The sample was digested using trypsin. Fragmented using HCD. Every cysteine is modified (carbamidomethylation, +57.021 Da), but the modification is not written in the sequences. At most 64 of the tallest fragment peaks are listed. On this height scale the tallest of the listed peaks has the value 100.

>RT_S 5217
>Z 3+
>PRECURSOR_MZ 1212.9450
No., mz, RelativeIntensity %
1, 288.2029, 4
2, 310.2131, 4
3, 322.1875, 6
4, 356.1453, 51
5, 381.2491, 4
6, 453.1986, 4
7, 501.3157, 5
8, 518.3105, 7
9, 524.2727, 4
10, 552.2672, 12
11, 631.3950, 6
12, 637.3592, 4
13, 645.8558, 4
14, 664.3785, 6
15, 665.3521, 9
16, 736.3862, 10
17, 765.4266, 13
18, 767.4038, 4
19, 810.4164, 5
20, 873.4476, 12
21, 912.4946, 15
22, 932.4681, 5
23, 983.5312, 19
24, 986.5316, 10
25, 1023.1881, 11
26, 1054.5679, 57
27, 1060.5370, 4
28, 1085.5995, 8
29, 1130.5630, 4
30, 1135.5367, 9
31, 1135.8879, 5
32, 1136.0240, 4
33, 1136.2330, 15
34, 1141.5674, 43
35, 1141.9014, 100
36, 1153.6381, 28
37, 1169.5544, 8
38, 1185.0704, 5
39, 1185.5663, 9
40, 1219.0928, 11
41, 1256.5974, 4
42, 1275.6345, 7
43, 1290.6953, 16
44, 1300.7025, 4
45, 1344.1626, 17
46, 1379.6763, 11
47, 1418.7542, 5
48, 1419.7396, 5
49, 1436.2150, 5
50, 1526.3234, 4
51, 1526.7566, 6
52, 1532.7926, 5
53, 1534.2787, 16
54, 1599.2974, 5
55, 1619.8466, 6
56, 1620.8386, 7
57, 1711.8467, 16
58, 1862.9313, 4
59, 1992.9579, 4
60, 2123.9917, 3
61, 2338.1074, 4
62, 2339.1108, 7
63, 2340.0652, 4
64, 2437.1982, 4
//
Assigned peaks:
y2 +LR 288.2029
y4 +NV 501.3157
y5 +Y 664.3785
y6 +T 765.4266
y7 +F 912.4946
y8 +A 983.5312
y9 +A 1054.5679
y10 +V 1153.6381
y11 +H 1290.6953
y11++ 645.8558
y12 +Q 1418.7542
y13 +N 1532.7926
y14 +S 1619.8466
y14++ 810.4164
y16 +NE 1862.9313
y20 2338.1074
y20++ 1169.5544
y21++ +V 1219.0928
y22++ +I 1275.6345
y23++ +H 1344.1626
y24++ +A 1379.6763
y25++ +L 1436.2150
y27++ +PV 1534.2787
y30++ +PEE 1711.8467
y30+++ 1141.5674
b5-H2O 552.2672
int PVL 310.2131
int LAH 322.1875
int PEE 356.1453
int PVLA 381.2491
int PEEP 453.1986
int PVLAH 518.3105
int PVLAHI 631.3950
int PEEPVL 665.3521
y30+++ isotope 1141.9014
y14 isotope 1620.8386
y20 isotope 2339.1108
Ranked matches:
  TIPEEPVLAHIVSQMENESNQHVAAFTYNVLR, 0.99
Modifications: none | Chemical formula: C160H250N44O51S | Theoretical neutral mass: 3635.8042 Da | Observed mass: 3635.813 Da